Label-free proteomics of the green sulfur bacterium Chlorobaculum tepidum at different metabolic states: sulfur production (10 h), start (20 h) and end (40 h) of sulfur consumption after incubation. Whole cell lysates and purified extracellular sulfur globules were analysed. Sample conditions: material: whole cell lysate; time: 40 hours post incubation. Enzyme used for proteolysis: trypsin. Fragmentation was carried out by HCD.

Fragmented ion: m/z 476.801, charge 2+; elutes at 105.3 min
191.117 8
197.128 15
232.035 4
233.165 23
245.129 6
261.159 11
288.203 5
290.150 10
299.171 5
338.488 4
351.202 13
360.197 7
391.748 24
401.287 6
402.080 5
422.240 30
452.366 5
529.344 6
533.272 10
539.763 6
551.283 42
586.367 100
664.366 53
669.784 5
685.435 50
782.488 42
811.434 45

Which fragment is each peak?
288.203 (y2), 401.287 (y3), 529.344 (y4), 586.367 (y5), 685.435 (y6), 782.488 (y7), 391.748 (y7++), 197.128 (internal PV), 299.171 (internal GQI)

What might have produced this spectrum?
GIPVGQIIR
Reliability: secure
Runners-up: none close
Further peaks fit a co-eluting peptide: AAFLEAGFK (2+, m/z 477.26): 290.150 (b3), 351.202 (y3), 422.240 (y4), 551.283 (y5), 664.366 (y6), 811.434 (y7)